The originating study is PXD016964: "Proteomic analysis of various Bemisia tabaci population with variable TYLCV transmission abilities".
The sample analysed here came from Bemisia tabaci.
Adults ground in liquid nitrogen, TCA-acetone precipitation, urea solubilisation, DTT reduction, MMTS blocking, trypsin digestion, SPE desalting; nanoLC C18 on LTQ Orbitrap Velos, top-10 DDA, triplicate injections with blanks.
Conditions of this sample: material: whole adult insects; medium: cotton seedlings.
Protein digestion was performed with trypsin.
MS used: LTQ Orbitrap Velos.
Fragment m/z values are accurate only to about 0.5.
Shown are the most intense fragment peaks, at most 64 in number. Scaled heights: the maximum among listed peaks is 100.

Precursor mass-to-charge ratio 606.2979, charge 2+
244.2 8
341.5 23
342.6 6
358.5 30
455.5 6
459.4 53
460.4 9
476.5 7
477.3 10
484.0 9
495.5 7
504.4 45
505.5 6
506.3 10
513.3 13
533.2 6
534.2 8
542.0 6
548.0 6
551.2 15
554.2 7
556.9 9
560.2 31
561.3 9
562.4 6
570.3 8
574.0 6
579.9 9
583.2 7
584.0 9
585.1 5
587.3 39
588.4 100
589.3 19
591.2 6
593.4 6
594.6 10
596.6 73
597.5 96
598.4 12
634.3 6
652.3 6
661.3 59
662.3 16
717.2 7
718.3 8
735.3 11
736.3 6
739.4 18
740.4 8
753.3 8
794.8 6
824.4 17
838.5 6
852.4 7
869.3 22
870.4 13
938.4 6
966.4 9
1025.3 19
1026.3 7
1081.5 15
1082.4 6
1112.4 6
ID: VSSNYTTPQSK, probability 99%
Monoisotopic mass: 1210.5830 Da; Error: -1.4 ppm; From protein: Elongation of very long chain fatty acids protein (BEMITA_LOCUS3947, A0A9P0C7F0); Protein's organism: Bemisia tabaci; Stretches of unproven order: P8-K11
Labelled peaks:
459.4,y4
460.4,y4 iso1
504.4,y9-H2O 2+
513.3,y9 2+
533.2,b5-H2O
534.2,b5-NH3
551.2,b5
556.9,y10 2+
560.2,y5
561.3,y5 iso1
597.5,prec-H2O 2+
634.3,b6-H2O
652.3,b6
661.3,y6
662.3,y6 iso1
735.3,b7-H2O
753.3,b7
824.4,y7
938.4,y8
1025.3,y9
1026.3,y9 iso1
1112.4,y10